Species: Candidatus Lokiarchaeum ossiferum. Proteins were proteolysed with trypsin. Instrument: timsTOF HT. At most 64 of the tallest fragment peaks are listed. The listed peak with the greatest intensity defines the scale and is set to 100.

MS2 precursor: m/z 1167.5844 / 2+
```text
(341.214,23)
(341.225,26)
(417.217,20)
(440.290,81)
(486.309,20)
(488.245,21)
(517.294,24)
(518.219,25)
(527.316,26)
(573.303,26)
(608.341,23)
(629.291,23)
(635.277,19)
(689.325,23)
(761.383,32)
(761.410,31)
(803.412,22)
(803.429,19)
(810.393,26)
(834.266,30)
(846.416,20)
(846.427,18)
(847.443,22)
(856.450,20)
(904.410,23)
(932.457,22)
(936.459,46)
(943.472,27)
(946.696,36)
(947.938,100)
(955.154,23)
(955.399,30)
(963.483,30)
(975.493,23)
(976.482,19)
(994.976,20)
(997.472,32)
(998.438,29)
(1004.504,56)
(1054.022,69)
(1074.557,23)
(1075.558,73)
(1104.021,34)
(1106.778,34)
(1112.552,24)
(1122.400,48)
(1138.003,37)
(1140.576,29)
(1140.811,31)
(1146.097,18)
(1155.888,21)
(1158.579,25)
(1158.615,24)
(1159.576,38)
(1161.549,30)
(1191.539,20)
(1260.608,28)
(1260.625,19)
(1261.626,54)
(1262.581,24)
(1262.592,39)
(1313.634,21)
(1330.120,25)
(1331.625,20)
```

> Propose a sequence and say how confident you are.
NILVSN(+0.98)GFEVAGEAENTAEAVAK - 95%

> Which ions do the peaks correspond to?
b3 (341.21); b4 (440.29); y5 (517.29); b5 (527.32); y8 (803.43); b8 (846.43); y18++ (904.41); y9 (932.46); y19++ (947.94); b9 (975.49); y20++ (997.47); y21++ (1054.02); b10 (1074.56); precursor-H2O++ (1158.58); y13 (1260.61); b13-H2O (1313.63); b13 (1331.63)

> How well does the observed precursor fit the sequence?
m/z (calc) = 1167.5766; error = +6.7 ppm.

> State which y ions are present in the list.
y5, y8, y9, y13, y18, y19, y20 and y21.